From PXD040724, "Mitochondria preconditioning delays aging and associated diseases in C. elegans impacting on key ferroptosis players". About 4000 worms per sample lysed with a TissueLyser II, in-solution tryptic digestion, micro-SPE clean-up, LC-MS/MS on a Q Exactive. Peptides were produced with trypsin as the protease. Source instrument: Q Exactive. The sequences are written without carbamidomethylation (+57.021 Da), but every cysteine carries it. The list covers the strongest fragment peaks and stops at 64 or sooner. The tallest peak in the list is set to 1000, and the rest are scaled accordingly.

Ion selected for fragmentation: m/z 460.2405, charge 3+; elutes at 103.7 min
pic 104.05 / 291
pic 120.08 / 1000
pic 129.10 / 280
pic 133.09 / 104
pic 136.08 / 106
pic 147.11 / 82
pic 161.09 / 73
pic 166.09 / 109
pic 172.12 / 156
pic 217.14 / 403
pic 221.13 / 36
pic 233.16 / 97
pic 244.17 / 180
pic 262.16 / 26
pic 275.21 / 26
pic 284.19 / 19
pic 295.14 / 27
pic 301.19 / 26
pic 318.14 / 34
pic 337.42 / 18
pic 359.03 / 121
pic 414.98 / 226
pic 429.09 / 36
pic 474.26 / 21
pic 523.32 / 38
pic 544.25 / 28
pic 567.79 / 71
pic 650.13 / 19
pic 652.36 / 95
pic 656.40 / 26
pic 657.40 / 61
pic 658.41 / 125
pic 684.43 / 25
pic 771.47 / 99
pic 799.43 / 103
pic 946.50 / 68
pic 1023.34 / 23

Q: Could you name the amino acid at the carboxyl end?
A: Lysine (K).

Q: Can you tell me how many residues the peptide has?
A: The peptide is 11 residues long.

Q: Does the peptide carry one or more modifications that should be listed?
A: Negative.

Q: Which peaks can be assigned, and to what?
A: 147.11 y1 +K, 275.21 y2 +K, 523.32 y4 +TF, 262.16 y4++, 652.36 y5 +E, 799.43 y6 +F, 946.50 y7 +F, 567.79 y9++ +ST, 129.10 y1-H2O, 217.14 a2, 295.14 internal FF, 104.05 immonium M, 120.08 immonium F

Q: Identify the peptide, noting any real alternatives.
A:
  MLSTFFETFKK, 0.99

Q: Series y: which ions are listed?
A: y1, y2, y4, y5, y6, y7 and y9.